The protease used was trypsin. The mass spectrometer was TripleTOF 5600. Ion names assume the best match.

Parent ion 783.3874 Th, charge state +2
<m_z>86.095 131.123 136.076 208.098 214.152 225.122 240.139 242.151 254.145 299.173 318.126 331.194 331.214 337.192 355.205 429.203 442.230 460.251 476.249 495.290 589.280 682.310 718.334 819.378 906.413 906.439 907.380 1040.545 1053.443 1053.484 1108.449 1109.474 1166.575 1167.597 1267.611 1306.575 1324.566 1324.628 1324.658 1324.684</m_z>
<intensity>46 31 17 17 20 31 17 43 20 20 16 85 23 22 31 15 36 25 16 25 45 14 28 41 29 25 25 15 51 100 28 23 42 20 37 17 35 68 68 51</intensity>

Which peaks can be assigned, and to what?
86.095 is immonium L/I; 214.152 is a2+; 225.122 is b2-NH3+; 242.151 is b2+; 299.173 is b3+; 331.194 is y3+; 442.230 is y4-H2O+; 460.251 is y4+; 495.290 is b5-H2O+; 589.280 is y5+; 718.334 is y6+; 819.378 is y7+; 906.413 is y8+; 1053.484 is y9+; 1166.575 is y10+; 1267.611 is y11+; 1324.628 is y12+

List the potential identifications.
- LQGTLFSTEEEPSK - confident

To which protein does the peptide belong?
Carbonic anhydrase 14 (CA14, Q9ULX7), residues 244 to 257.

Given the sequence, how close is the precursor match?
m/z (calc) = 783.3883; error = -1.2 ppm.

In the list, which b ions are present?
b2 and b3.